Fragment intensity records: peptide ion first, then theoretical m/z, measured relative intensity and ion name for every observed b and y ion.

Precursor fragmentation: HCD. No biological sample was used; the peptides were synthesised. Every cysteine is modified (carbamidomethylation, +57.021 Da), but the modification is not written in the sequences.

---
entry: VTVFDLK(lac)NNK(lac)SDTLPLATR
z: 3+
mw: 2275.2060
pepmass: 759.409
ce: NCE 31
moz: [175.12, 201.12, 276.17, 279.17, 300.19, 335.72, 347.20, 447.26, 460.29, 552.29, 557.34, 562.29, 587.33, 652.35, 670.42, 675.37, 695.86, 701.37, 753.38, 771.47, 875.49, 886.50, 973.53, 1103.57]
intensity: [1199, 1974, 869, 1248, 564, 193, 1110, 424, 446, 119, 10000, 374, 765, 166, 912, 248, 97, 219, 565, 1121, 279, 2155, 2974, 215]
ion: ["y1", "b2", "y2", "y5++", "b3", "y6++", "y3", "b4", "y4", "b9++", "y5", "b5", "y10++", "b10++", "y6", "b6", "b11++", "y12++", "b12++", "y7", "b7", "y8", "y9", "b9"]

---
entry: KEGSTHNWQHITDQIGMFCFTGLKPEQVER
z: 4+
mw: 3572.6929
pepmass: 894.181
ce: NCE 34
moz: [175.12, 258.14, 304.16, 379.20, 403.23, 440.21, 443.24, 528.30, 531.29, 578.82, 652.35, 732.37, 757.38, 805.90, 871.42, 885.48, 899.93, 956.48, 998.56, 1020.51, 1055.58, 1078.02, 1128.54, 1156.63, 1303.70, 1410.68, 1463.73, 1610.80, 1798.86]
intensity: [2366, 448, 459, 333, 387, 262, 524, 398, 908, 624, 500, 554, 10000, 1056, 663, 2529, 2532, 1002, 815, 686, 2957, 898, 1715, 2113, 1483, 575, 1470, 764, 690]
ion: ["y1", "b2", "y2", "y6++", "y3", "b11+++", "y7++", "y9++", "y4", "y10++", "y11++", "y12++", "y6", "y13++", "y14++", "y7", "y15++", "y16++", "y8", "y17++", "y9", "y18++", "y19++", "y10", "y11", "y23++", "y12", "y13", "y15"]

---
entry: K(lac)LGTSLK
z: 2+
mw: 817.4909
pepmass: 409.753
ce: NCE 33
moz: [147.11, 260.20, 314.21, 347.23, 371.23, 505.30, 618.38]
intensity: [10000, 4355, 1554, 1512, 1503, 4253, 3293]
ion: ["y1", "y2", "b2", "y3", "b3", "y5", "y6"]

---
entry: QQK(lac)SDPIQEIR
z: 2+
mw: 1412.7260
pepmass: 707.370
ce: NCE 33
moz: [175.12, 257.12, 288.20, 378.22, 417.25, 457.24, 545.30, 579.31, 658.39, 755.44, 870.47, 957.50, 1157.62]
intensity: [1786, 1116, 2250, 191, 779, 267, 1208, 149, 218, 10000, 1566, 3962, 2651]
ion: ["y1", "b2", "y2", "y6++", "y3", "b3", "y4", "y9++", "y5", "y6", "y7", "y8", "y9"]